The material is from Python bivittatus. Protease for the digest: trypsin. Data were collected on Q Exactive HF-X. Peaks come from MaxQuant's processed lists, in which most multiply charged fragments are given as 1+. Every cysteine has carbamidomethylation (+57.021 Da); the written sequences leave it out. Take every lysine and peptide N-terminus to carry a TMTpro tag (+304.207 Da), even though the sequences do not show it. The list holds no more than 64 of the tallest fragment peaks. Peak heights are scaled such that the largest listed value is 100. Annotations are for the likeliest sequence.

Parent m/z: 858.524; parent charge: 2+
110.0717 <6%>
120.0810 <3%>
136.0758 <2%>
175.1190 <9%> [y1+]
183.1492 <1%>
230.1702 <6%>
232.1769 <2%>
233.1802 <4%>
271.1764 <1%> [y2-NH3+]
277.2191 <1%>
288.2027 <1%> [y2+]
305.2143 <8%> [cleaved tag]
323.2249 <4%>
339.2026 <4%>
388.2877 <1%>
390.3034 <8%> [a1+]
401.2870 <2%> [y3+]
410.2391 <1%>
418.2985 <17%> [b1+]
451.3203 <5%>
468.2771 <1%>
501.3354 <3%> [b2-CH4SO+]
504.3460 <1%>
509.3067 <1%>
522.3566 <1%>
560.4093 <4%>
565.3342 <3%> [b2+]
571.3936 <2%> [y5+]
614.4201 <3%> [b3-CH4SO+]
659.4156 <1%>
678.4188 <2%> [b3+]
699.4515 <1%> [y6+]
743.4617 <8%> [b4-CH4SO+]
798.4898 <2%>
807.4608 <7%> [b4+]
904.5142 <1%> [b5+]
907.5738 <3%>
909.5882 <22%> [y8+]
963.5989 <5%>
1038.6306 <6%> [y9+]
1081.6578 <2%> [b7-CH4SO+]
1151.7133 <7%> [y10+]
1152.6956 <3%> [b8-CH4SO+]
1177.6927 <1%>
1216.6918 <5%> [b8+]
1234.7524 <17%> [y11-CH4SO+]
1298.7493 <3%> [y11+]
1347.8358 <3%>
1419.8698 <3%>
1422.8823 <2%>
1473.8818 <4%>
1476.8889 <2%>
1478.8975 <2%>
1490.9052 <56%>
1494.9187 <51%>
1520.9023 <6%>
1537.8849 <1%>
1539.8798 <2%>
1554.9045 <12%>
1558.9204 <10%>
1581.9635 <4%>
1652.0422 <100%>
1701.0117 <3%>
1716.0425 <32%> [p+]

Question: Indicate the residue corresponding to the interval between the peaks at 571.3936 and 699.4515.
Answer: The gap comes to 128.0579. The residue that fits is glutamine (Q), residue mass 128.0586.

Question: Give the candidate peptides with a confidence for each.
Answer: LM[Oxidation]IEPLQAVLIR
Estimated confidence: 99%

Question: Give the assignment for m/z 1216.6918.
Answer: m/z 1216.6918 corresponds to b8+, i.e. the first 8 residues (LMIEPLQA), charge 1+.

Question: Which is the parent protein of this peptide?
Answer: Cullin-2 (CUL2, A0A9F5MX07), residues 150 to 161.